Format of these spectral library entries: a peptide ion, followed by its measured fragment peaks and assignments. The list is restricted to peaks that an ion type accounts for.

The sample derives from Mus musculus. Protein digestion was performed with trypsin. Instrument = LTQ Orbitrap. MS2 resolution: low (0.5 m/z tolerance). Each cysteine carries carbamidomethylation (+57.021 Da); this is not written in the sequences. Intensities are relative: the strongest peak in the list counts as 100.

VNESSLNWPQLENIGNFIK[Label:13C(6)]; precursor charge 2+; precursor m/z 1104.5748
m/z=396.0 intensity=3.8 id=y(3)-NH3 / m/z=517.2 intensity=4.6 id=b(5) / m/z=584.2 intensity=19.7 id=y(5) / m/z=811.4 intensity=25.3 id=y(7) / m/z=930.4 intensity=28.0 id=b(8)
m/z=931.4 intensity=14.2 id=b(8) isotope / m/z=940.2 intensity=7.1 id=y(8) / m/z=997.9 intensity=9.3 id=y(17)^2 / m/z=1053.4 intensity=9.0 id=y(9) / m/z=1054.6 intensity=7.3 id=y(9) isotope
m/z=1055.5 intensity=8.6 id=y(18)^2 / m/z=1251.5 intensity=3.8 id=b(11)-NH3 / m/z=1261.5 intensity=4.5 id=y(11)-NH3 / m/z=1262.4 intensity=3.8 id=y(11)-NH3 isotope / m/z=1278.6 intensity=100.0 id=y(11)
m/z=1279.5 intensity=65.5 id=y(11) isotope / m/z=1397.4 intensity=4.2 id=b(12) / m/z=1398.4 intensity=3.7 id=b(12) isotope / m/z=1446.6 intensity=3.6 id=y(12)-H2O / m/z=1464.5 intensity=23.1 id=y(12)
m/z=1465.6 intensity=22.6 id=y(12) isotope / m/z=1578.4 intensity=13.7 id=y(13) / m/z=1579.5 intensity=12.1 id=y(13) isotope / m/z=1624.4 intensity=9.0 id=b(14) / m/z=1625.3 intensity=3.9 id=b(14) isotope
Chance of being right: 99%

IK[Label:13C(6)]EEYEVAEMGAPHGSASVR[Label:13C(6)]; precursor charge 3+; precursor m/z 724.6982
m/z=377.3 intensity=4.0 id=b(3) / m/z=399.8 intensity=10.0 id=b(6)^2 / m/z=408.8 intensity=10.3 id=y(8)^2 / m/z=444.2 intensity=4.1 id=y(9)^2 / m/z=472.7 intensity=7.5 id=y(10)^2
m/z=506.3 intensity=2.8 id=b(4) / m/z=525.4 intensity=4.2 id=y(5) / m/z=538.3 intensity=16.2 id=y(11)^2 / m/z=582.3 intensity=18.1 id=y(6) / m/z=638.4 intensity=17.5 id=y(13)^2
m/z=652.4 intensity=7.5 id=b(5)-NH3 / m/z=669.4 intensity=3.3 id=b(5) / m/z=687.1 intensity=30.9 id=y(19)^3 / m/z=752.6 intensity=12.9 id=y(15)^2 / m/z=795.9 intensity=4.0 id=b(14)^2
m/z=815.8 intensity=8.4 id=b(15)-H2O^2 or b(15)-NH3^2 / m/z=816.5 intensity=49.9 id=y(8) / m/z=817.6 intensity=7.4 id=y(8) isotope / m/z=834.1 intensity=32.3 id=y(16)^2 / m/z=889.4 intensity=3.0 id=y(17)-H2O^2
m/z=898.5 intensity=21.5 id=y(17)^2 / m/z=944.6 intensity=16.2 id=y(10) / m/z=954.3 intensity=27.3 id=y(18)-H2O^2 or y(18)-NH3^2 / m/z=963.0 intensity=100.0 id=y(18)^2 / m/z=968.4 intensity=3.8 id=b(8)
m/z=1075.5 intensity=7.3 id=y(11) / m/z=1097.6 intensity=4.8 id=b(9) / m/z=1204.5 intensity=4.3 id=y(12) / m/z=1275.7 intensity=4.7 id=y(13) / m/z=1285.6 intensity=4.6 id=b(11)
m/z=1356.6 intensity=14.0 id=b(12)
Chance of being right: 99%

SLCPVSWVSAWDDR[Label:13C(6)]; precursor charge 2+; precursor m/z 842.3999
m/z=296.2 intensity=3.7 id=y(2) / m/z=411.2 intensity=8.2 id=y(3) / m/z=557.2 intensity=5.5 id=b(5) / m/z=597.2 intensity=15.9 id=y(4) / m/z=626.1 intensity=6.6 id=b(6)-H2O
m/z=668.3 intensity=6.9 id=y(5) / m/z=742.2 intensity=100.0 id=y(12)^2 / m/z=755.2 intensity=41.5 id=y(6) / m/z=799.3 intensity=11.1 id=y(13)^2 / m/z=830.3 intensity=16.2 id=b(7)
m/z=1040.5 intensity=12.1 id=y(8) / m/z=1127.5 intensity=31.9 id=y(9) / m/z=1323.5 intensity=88.4 id=y(11) / m/z=1324.5 intensity=8.9 id=y(11) isotope
Chance of being right: 99%

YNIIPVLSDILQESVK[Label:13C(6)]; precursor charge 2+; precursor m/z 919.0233
m/z=278.2 intensity=4.8 id=b(2) / m/z=391.1 intensity=11.2 id=b(3) / m/z=468.2 intensity=2.3 id=y(4) / m/z=476.1 intensity=4.4 id=a(4) / m/z=504.1 intensity=8.8 id=b(4)
m/z=723.7 intensity=2.9 id=y(13)^2 / m/z=813.4 intensity=3.8 id=b(7) / m/z=883.4 intensity=2.9 id=b(8)-NH3 / m/z=900.6 intensity=11.1 id=b(8) / m/z=901.6 intensity=3.8 id=b(8) isotope
m/z=1024.4 intensity=6.2 id=y(9) / m/z=1137.5 intensity=3.7 id=y(10) / m/z=1241.7 intensity=2.4 id=b(11) / m/z=1333.7 intensity=100.0 id=y(12) / m/z=1369.8 intensity=2.1 id=b(12)
m/z=1498.6 intensity=2.2 id=b(13)
Chance of being right: 99%

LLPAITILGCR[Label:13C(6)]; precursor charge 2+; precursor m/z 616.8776
m/z=341.1 intensity=11.6 id=y(2) / m/z=398.3 intensity=23.3 id=y(3) / m/z=503.8 intensity=100.0 id=y(9)^2 / m/z=508.2 intensity=5.2 id=b(5) / m/z=511.5 intensity=13.4 id=y(4)
m/z=607.7 intensity=41.2 id=parent-H2O^2 / m/z=704.5 intensity=3.6 id=b(7)-H2O / m/z=722.4 intensity=8.5 id=b(7) / m/z=817.6 intensity=2.4 id=b(8)-H2O / m/z=835.5 intensity=20.1 id=b(8)
m/z=836.5 intensity=2.2 id=b(8) isotope / m/z=891.6 intensity=18.3 id=y(8)-H2O / m/z=1006.7 intensity=16.7 id=y(9)
Chance of being right: 99%

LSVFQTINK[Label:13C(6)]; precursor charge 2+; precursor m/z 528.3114
m/z=201.1 intensity=14.7 id=b(2) / m/z=267.3 intensity=11.0 id=y(2) / m/z=282.2 intensity=13.7 id=b(3)-H2O / m/z=380.2 intensity=6.1 id=y(3) / m/z=428.4 intensity=19.9 id=y(7)^2
m/z=447.2 intensity=4.3 id=b(4) / m/z=464.3 intensity=4.4 id=y(4)-NH3 / m/z=481.3 intensity=27.8 id=y(4) / m/z=519.4 intensity=78.3 id=parent-H2O^2 / m/z=557.3 intensity=5.5 id=b(5)-H2O
m/z=575.3 intensity=7.8 id=b(5) / m/z=591.4 intensity=3.7 id=y(5)-H2O / m/z=592.4 intensity=6.0 id=y(5)-NH3 / m/z=609.4 intensity=36.2 id=y(5) / m/z=676.4 intensity=3.1 id=b(6)
m/z=756.5 intensity=100.0 id=y(6) / m/z=771.4 intensity=7.4 id=b(7)-H2O / m/z=789.4 intensity=8.3 id=b(7) / m/z=855.5 intensity=89.4 id=y(7) / m/z=903.5 intensity=7.4 id=b(8)
m/z=904.4 intensity=2.8 id=b(8) isotope / m/z=942.6 intensity=13.0 id=y(8)
Chance of being right: 99%